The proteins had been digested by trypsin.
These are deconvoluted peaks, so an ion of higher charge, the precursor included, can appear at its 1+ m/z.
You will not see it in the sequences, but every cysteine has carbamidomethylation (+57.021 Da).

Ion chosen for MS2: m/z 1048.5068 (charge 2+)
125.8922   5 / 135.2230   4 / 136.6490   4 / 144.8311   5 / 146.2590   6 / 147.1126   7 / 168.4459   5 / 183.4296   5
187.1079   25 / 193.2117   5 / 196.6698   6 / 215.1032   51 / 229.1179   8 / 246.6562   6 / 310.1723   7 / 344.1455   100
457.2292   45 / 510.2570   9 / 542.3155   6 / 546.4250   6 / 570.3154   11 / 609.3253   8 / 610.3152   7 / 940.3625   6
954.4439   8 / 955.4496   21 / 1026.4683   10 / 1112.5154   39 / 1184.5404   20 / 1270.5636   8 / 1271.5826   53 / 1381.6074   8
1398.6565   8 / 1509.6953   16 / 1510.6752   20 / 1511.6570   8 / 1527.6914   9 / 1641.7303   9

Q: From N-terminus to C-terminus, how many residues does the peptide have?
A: The peptide is 19 residues long.

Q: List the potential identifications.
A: {"DVELLQQSASASEEVEAYK": "near certain"}

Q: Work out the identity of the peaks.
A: {"y1": 147.1126, "y2": 310.1723, "y4": 510.2570, "y5": 609.3253, "y8": 954.4439, "y10": 1112.5154, "y13": 1398.6565, "b2": 215.1032, "b3": 344.1455, "b4": 457.2292, "b5": 570.3154, "y13-NH3": 1381.6074, "a2": 187.1079, "a5": 542.3155, "internal-VE": 229.1179}

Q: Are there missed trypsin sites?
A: The peptide contains none.